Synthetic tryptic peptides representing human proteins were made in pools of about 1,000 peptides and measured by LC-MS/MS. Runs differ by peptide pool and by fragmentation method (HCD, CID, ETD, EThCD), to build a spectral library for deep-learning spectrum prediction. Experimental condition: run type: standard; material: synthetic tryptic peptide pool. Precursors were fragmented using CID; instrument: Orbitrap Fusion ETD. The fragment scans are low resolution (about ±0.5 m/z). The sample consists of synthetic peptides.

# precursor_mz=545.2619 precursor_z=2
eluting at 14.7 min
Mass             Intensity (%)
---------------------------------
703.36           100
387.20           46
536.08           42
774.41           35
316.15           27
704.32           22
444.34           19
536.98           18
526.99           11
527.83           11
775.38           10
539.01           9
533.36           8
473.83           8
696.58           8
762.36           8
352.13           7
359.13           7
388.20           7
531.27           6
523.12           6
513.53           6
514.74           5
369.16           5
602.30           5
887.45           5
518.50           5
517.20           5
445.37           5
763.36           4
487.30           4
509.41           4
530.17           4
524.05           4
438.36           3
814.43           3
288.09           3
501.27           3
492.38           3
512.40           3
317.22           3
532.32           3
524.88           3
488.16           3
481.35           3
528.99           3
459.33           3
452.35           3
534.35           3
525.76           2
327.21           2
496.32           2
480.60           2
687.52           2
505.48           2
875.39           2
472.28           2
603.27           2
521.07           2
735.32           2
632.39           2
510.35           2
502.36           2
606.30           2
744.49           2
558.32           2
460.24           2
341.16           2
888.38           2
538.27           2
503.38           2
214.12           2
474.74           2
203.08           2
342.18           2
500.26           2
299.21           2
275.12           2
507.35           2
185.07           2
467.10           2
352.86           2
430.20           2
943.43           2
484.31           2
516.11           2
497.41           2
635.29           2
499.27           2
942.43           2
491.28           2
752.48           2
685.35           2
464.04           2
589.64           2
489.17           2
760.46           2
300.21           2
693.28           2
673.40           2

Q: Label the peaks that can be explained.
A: y4 492.38; y5 +N 606.30; y6 +P 703.36; y7 +A 774.41; y8^2 +I 444.34; b3 +SDI 316.15; b4 +A 387.20; b8 814.43; b4-H2O 369.16; a3 288.09; precursor-H2O^2 536.08; b4 isotope 388.20; y6 isotope 704.32; y7 isotope 775.38

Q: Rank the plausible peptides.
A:
1. SDIAPNDTTR | very strong, 99%

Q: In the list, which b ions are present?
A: b3, b4 and b8.